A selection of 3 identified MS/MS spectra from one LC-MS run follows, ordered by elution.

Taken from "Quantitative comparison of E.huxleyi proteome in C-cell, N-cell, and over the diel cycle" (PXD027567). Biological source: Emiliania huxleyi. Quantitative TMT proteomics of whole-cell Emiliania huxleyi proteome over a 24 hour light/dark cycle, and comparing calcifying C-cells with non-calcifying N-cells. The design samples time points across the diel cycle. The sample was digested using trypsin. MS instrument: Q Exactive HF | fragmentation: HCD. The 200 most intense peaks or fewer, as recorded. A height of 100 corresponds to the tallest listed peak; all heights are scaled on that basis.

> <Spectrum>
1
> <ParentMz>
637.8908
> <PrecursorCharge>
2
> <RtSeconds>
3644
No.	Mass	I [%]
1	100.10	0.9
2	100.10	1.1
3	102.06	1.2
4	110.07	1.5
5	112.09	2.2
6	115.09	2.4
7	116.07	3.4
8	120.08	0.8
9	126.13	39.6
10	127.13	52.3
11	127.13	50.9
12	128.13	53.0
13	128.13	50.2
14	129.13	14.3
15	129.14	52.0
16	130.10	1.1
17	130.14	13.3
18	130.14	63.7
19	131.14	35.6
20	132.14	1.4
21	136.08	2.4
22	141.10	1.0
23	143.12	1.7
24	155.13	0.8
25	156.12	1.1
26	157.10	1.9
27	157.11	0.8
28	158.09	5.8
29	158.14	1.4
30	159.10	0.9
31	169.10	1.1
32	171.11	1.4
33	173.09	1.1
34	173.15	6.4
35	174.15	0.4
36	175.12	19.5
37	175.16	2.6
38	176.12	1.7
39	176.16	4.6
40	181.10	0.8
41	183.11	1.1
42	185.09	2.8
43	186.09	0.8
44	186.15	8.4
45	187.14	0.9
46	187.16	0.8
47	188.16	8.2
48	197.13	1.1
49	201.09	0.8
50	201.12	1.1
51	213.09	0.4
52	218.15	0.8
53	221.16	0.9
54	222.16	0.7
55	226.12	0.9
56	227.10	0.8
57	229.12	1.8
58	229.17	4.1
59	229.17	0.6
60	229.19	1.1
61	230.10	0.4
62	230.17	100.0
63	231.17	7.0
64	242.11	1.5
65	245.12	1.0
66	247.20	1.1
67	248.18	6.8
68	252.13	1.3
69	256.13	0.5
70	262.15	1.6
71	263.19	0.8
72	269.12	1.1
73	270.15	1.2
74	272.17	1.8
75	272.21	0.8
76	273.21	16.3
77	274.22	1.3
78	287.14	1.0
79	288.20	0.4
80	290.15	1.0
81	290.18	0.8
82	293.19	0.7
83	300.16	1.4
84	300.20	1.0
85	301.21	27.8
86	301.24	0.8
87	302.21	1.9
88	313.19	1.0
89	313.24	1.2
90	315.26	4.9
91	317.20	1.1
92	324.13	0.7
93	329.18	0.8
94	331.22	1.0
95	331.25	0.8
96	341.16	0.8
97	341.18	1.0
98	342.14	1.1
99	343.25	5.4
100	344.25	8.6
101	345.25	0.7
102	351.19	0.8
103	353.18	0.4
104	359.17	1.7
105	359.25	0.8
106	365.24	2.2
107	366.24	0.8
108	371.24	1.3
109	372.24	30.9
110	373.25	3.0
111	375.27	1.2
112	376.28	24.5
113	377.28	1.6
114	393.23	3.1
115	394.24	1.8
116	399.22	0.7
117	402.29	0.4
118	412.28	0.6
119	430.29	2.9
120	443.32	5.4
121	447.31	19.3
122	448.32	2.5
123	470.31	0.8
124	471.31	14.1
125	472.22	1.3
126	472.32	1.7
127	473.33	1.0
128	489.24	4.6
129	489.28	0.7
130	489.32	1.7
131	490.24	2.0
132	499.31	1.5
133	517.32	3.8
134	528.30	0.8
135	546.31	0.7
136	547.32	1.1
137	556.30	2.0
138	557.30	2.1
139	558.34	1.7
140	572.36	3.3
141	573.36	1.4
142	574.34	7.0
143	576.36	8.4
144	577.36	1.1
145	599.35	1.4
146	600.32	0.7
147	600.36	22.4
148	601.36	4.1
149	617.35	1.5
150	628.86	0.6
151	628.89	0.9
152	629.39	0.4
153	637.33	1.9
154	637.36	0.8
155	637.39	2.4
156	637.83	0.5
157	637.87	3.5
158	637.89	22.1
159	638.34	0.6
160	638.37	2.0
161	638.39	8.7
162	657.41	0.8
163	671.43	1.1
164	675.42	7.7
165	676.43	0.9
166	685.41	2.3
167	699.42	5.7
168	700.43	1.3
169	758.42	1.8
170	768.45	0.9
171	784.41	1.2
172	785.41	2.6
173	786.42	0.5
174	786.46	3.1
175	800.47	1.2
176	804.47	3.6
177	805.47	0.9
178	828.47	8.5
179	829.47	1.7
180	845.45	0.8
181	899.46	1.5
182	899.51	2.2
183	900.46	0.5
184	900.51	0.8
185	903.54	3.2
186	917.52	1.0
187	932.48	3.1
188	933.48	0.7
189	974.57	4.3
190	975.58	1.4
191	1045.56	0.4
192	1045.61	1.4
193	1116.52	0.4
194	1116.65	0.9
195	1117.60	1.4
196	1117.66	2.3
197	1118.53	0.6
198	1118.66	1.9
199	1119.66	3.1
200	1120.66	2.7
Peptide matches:
- (+229.16)-AAVEVEAK(+229.16) (prob. 99%)
Neutral mass: 1273.767 Da
Peak assignments: 102.06 imm E | 126.13 tag reporter | 127.13 tag reporter | 127.13 tag reporter | 128.13 tag reporter | 128.13 tag reporter | 129.13 tag reporter | 129.14 tag reporter | 130.14 tag reporter | 130.14 tag reporter | 131.14 tag reporter | 132.14 tag reporter M+1 | 143.12 internal-AV-CO | 171.11 internal-AV | 173.09 internal-EA-CO | 201.09 internal-EA | 201.12 internal-VE-CO | 229.12 internal-VE | 230.17 cleaved tag | 231.17 cleaved tag M+1 | 273.21 a1 | 274.22 a1 M+1 | 300.16 internal-AVE | 301.21 b1 | 302.21 b1 M+1 | 344.25 a2 | 345.25 a2 M+1 | 359.25 y1-NH3 | 372.24 b2 | 373.25 b2 M+1 | 376.28 y1 | 377.28 y1 M+1 | 399.22 internal-AVEV | 430.29 y2-NH3 | 443.32 a3 | 447.31 y2 | 448.32 y2 M+1 | 471.31 b3 | 472.32 b3 M+1 | 558.34 y3-H2O | 572.36 a4 | 573.36 a4 M+1 | 576.36 y3 | 577.36 y3 M+1 | 600.36 b4 | 601.36 b4 M+1 | 628.89 precursor-H2O++ | 629.39 precursor-H2O++ M+1 | 637.89 precursor++ | 638.39 precursor++ M+1 | 657.41 y4-H2O | 671.43 a5 | 675.42 y4 | 676.43 y4 M+1 | 699.42 b5 | 700.43 b5 M+1 | 786.46 y5-H2O | 800.47 a6 | 804.47 y5 | 805.47 y5 M+1 | 828.47 b6 | 829.47 b6 M+1 | 899.51 b7 | 900.51 b7 M+1 | 903.54 y6 | 974.57 y7 | 975.58 y7 M+1
Probably mixed in: (+229.16)-LSSPATLNSR (2+, m/z 637.87): 175.12 y1 | 262.15 y2 | 489.28 y4 | 517.32 b3 | 685.41 b5 | 758.42 y7 | 845.45 y8 | 932.48 y9

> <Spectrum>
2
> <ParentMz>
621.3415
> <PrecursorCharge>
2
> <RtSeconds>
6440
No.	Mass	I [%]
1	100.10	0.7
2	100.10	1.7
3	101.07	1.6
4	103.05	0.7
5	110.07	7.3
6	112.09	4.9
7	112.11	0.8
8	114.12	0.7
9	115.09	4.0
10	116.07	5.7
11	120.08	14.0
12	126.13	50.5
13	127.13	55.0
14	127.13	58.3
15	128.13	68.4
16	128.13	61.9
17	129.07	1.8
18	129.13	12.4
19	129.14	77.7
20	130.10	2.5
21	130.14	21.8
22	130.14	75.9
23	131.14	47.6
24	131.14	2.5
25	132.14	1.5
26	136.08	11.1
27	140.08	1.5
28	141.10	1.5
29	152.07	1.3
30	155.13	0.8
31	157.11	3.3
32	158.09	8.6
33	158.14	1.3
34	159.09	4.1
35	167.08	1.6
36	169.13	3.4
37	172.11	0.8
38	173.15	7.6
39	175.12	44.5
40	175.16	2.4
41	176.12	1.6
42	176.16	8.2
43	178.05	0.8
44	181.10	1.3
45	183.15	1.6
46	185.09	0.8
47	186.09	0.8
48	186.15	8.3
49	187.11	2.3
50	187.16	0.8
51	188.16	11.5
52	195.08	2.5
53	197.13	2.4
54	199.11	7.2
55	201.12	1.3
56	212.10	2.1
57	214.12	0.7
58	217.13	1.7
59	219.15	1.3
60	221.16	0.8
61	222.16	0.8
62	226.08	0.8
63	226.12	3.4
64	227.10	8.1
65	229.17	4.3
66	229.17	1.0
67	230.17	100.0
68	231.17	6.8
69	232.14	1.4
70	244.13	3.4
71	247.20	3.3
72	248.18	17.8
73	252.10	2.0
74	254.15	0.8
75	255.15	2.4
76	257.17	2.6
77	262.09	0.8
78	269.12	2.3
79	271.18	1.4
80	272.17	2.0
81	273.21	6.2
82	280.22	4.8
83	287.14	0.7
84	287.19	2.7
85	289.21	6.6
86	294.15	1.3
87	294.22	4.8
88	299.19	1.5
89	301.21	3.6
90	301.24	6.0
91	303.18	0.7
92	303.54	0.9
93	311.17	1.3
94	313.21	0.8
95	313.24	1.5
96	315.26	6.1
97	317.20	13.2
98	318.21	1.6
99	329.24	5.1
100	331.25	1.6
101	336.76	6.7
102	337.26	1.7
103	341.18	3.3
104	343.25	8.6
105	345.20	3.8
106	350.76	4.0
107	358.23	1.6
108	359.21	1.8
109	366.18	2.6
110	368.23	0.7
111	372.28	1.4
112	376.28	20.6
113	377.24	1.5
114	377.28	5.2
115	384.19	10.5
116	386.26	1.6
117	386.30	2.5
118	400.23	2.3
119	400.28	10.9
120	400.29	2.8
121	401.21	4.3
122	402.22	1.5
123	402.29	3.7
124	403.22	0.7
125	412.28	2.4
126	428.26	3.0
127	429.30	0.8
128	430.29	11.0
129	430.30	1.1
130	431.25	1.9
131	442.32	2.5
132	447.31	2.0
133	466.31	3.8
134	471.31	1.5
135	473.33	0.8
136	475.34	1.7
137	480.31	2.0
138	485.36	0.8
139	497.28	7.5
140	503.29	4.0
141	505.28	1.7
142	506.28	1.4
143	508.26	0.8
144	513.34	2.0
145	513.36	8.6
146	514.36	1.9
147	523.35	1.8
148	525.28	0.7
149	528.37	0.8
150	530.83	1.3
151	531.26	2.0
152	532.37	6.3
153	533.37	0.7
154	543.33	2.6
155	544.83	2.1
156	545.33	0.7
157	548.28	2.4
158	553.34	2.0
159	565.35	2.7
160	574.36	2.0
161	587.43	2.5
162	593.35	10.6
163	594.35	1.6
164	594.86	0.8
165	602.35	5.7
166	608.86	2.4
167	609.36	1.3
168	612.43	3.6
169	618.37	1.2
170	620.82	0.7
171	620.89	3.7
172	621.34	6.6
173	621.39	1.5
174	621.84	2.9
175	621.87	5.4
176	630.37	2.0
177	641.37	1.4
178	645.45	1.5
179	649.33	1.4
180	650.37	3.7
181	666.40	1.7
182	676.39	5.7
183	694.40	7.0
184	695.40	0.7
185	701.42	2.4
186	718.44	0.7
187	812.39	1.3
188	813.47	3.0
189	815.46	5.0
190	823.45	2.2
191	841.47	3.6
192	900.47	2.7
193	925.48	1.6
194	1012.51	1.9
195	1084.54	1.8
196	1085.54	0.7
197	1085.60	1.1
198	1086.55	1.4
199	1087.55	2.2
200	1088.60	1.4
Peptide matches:
- (+229.16)-SLYTFPER (prob. 99%)
Neutral mass: 1240.668 Da
Peak assignments: 112.09 imm R-NH3 | 120.08 imm F | 126.13 tag reporter | 127.13 tag reporter | 127.13 tag reporter | 128.13 tag reporter | 128.13 tag reporter | 129.13 tag reporter | 129.14 tag reporter | 130.14 tag reporter | 130.14 tag reporter | 131.14 tag reporter | 131.14 tag reporter | 132.14 tag reporter M+1 | 136.08 imm Y | 157.11 y1-H2O | 158.09 y1-NH3 | 175.12 y1 | 176.12 y1 M+1 | 230.17 cleaved tag | 231.17 cleaved tag M+1 | 287.14 y2-NH3 | 289.21 a1 | 317.20 b1 | 318.21 b1 M+1 | 384.19 y3-NH3 | 401.21 y3 | 402.22 y3 M+1 | 402.29 a2 | 403.22 y3 M+2 | 412.28 b2-H2O | 430.29 b2 | 531.26 y4-NH3 | 548.28 y4 | 565.35 a3 | 593.35 b3 | 594.35 b3 M+1 | 621.34 precursor++ | 621.84 precursor++ M+1 | 649.33 y5 | 666.40 a4 | 676.39 b4-H2O | 694.40 b4 | 695.40 b4 M+1 | 812.39 y6 | 813.47 a5 | 823.45 b5-H2O | 841.47 b5 | 925.48 y7

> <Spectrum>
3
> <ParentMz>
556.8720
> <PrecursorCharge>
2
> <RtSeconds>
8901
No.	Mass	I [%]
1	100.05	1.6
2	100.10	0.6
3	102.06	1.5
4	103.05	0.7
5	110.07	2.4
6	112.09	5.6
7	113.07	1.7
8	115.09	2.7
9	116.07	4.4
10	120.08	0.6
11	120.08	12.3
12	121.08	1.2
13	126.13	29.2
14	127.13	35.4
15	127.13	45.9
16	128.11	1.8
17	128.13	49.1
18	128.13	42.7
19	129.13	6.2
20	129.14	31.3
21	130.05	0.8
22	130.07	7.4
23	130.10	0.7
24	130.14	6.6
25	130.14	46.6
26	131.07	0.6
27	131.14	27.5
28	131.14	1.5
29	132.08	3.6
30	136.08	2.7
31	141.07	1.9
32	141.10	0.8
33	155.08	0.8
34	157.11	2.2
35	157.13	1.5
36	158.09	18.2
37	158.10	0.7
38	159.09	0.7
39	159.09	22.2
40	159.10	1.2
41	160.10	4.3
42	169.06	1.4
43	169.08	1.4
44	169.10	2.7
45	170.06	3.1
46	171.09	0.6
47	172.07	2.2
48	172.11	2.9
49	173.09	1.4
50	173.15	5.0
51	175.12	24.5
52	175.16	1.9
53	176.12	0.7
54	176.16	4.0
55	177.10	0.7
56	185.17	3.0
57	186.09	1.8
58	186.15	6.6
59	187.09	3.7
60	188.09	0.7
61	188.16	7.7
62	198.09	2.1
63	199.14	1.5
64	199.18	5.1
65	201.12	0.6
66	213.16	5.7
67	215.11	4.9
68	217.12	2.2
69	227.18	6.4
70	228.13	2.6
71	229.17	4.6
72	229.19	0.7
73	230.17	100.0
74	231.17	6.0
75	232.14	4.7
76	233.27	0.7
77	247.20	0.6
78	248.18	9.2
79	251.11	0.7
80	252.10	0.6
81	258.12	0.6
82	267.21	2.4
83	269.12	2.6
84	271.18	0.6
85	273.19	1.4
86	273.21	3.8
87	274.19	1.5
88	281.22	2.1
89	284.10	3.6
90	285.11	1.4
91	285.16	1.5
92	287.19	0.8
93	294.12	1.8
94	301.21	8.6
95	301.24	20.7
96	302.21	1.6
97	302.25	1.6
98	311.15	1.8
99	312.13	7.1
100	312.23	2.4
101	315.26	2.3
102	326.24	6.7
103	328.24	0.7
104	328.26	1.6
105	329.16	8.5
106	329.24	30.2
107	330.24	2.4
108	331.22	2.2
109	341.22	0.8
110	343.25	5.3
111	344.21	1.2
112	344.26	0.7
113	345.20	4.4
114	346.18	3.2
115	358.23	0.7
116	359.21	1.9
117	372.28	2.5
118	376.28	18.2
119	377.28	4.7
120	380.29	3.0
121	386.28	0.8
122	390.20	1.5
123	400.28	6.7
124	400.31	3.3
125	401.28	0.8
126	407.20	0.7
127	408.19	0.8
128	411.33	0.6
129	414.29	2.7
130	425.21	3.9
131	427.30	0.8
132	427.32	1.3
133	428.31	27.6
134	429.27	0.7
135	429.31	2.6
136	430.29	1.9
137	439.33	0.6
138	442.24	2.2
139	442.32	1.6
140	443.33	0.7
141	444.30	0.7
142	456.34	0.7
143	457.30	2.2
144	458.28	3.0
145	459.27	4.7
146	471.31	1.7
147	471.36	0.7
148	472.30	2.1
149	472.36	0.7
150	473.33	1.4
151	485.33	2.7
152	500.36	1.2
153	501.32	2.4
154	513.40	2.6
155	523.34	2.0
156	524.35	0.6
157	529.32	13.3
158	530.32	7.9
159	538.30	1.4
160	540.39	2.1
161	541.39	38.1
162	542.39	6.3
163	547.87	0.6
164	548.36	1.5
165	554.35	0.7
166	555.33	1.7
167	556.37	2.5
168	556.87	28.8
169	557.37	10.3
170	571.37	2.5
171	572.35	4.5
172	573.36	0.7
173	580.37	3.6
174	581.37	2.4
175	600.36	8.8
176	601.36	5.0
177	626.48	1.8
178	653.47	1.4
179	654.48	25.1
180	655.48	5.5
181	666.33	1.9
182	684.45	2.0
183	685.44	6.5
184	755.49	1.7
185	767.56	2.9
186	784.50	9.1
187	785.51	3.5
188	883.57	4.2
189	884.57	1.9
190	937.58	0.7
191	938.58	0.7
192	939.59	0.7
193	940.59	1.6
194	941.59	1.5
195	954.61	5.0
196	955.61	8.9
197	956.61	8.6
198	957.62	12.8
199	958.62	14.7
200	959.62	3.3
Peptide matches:
- (+229.16)-VVLLLNGR (prob. 99%)
Neutral mass: 1111.729 Da
Peak assignments: 112.09 imm R-NH3 | 126.13 tag reporter | 127.13 tag reporter | 127.13 tag reporter | 128.13 tag reporter | 128.13 tag reporter | 129.13 tag reporter | 129.14 tag reporter | 130.14 tag reporter | 130.14 tag reporter | 131.14 tag reporter | 131.14 tag reporter | 157.11 y1-H2O | 158.09 y1-NH3 | 175.12 y1 | 176.12 y1 M+1 | 215.11 y2-NH3 | 230.17 cleaved tag | 231.17 cleaved tag M+1 | 232.14 y2 | 285.16 internal-LNG | 301.24 a1 | 302.25 a1 M+1 | 326.24 internal-VLL | 329.16 y3-NH3 | 329.24 b1 | 330.24 b1 M+1 | 341.22 internal-LLN | 346.18 y3 | 400.31 a2 | 428.31 b2 | 429.31 b2 M+1 | 439.33 internal-VLLL | 442.24 y4-NH3 | 459.27 y4 | 513.40 a3 | 541.39 b3 | 542.39 b3 M+1 | 547.87 precursor-H2O++ | 548.36 precursor-NH3++ | 556.87 precursor++ | 557.37 precursor++ M+1 | 572.35 y5 | 573.36 y5 M+1 | 626.48 a4 | 654.48 b4 | 655.48 b4 M+1 | 685.44 y6 | 767.56 b5 | 784.50 y7 | 785.51 y7 M+1